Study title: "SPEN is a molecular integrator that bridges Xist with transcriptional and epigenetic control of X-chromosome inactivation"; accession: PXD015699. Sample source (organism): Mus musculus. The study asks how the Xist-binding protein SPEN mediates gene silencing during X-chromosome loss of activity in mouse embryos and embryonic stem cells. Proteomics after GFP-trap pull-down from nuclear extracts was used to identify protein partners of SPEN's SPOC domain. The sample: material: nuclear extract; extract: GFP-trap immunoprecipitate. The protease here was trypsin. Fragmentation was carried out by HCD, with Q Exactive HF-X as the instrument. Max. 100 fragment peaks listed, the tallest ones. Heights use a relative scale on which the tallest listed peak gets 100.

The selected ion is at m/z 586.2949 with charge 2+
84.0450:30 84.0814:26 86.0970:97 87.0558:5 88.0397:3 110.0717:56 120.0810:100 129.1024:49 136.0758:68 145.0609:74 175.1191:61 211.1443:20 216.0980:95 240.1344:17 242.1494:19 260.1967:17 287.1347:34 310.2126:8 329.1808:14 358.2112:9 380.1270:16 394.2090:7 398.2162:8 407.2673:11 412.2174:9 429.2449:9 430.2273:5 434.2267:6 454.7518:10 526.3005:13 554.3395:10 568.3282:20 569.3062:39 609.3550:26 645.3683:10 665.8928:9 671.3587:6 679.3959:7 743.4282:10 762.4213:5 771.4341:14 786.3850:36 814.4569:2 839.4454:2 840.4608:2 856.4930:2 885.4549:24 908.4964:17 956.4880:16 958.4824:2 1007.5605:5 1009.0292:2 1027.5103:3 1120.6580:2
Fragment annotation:
mz,ion
84.0450,immonium E-H2O
84.0814,immonium K-NH3
86.0970,immonium L/I
120.0810,immonium F
129.1024,y1-H2O
145.0609,b2
216.0980,b3
242.1494,int AAV
260.1967,y2
287.1347,b4
380.1270,int CEF
407.2673,y3
434.2267,y7-H2O 2+
554.3395,y4
786.3850,y6
885.4549,y7
956.4880,y8
Peptide call: SGAAVCEFFLK (confidence 0.99)
Modifications: none | Molecular formula: C54H82N12O15S | Explained intensity: 57% | Source protein: Cleavage and polyadenylation specificity factor subunit 4 (Cpsf4, Q8BQZ5) | Measured neutral mass: 1170.575 Da | Residues the ladder does not order: S1-G2, C6-E7, L10-K11